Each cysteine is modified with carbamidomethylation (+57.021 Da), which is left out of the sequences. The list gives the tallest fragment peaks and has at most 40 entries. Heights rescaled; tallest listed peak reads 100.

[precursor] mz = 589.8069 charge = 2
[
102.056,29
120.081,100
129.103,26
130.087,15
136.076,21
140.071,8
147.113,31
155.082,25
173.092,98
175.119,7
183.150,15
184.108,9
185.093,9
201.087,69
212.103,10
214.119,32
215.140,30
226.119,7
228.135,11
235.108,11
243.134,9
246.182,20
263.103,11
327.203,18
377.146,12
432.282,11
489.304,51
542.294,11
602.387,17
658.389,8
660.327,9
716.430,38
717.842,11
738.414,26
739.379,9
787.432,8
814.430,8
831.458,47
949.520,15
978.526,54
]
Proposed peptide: AEFDNLGSVVK (0.99)
Mods: none | Matched intensity: 69% | From protein: Collagen alpha-1(XII) chain-like isoform X1 (LOC116294037, A0A6P8HM18) | Position in protein: 850-860 | Observed mass: 1177.599 Da
Peak annotations: 102.06 imm E, 120.08 imm F, 129.10 y1-H2O, 130.09 y1-NH3, 147.11 y1, 173.09 a2, 201.09 b2, 228.14 internal-NL, 235.11 internal-FD-CO, 246.18 y2, 263.10 internal-FD, 377.15 internal-FDN, 432.28 y4, 489.30 y5, 602.39 y6, 716.43 y7, 814.43 y8-NH3, 831.46 y8, 978.53 y9

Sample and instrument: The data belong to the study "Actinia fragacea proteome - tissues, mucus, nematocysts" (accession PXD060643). The sample is from Actinia fragacea. Sample conditions: extract: SDT buffer protein extract, trypsin digest. The proteins were cleaved with trypsin. MS/MS on Q Exactive HF, fragmentation by HCD.